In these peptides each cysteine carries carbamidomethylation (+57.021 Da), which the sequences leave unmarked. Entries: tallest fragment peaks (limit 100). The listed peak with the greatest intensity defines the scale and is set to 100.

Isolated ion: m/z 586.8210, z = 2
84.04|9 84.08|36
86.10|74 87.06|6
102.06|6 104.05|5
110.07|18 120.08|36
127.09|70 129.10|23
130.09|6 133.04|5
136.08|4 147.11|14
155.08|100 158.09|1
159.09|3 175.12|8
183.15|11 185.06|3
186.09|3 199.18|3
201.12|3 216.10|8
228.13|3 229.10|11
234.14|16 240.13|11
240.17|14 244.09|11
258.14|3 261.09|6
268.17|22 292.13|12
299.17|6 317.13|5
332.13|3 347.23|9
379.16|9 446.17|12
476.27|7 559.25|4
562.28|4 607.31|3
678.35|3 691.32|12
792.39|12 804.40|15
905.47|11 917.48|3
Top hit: GPILNAMEISK
ID confidence: 0.99
Modifications: none; Monoisotopic mass: 1171.6271 Da; Mass error: +0.3 ppm; Matched intensity: 71%
Interpreted peaks: immonium E-18 (84.04); immonium K-17 (84.08); immonium L/I (86.10); immonium N (87.06); immonium E (102.06); immonium M (104.05); a2 (127.09); y1-18 (129.10); y1-17 (130.09); y1 (147.11); b2 (155.08); int. NA-28 (158.09); int. NA (186.09); int. IS (201.12); int. LN (228.13); y2 (234.14); a3 (240.17); int. ME (261.09); b3 (268.17); int. LNA (299.17); int. NAM (317.13); int. AME (332.13); y3 (347.23); int. NAME (446.17); y4 (476.27); y5 (607.31); y6 (678.35); y7 (792.39); y8 (905.47)
Apparently also in the isolation window: GSLLLEMQQR/2 at m/z 587.82, with y1 (175.12); b3 (258.14); y4 (562.28); y5 (691.32); y6 (804.40)

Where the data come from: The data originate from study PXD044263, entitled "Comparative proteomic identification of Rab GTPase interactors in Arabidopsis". The sample is from Arabidopsis thaliana. Sample details: strain: Col-0; material: roots; treatment: naphthyl acetic acid; dose: 5 µM; time: 3 days after treatment (17 days growth); medium: 0.3x Murashige and Skoog, 1% sucrose, liquid; extract: anti-GFP co-immunoprecipitation of crosslinked microsomes. The proteins were cleaved with trypsin. The mass spectrometer was Q Exactive.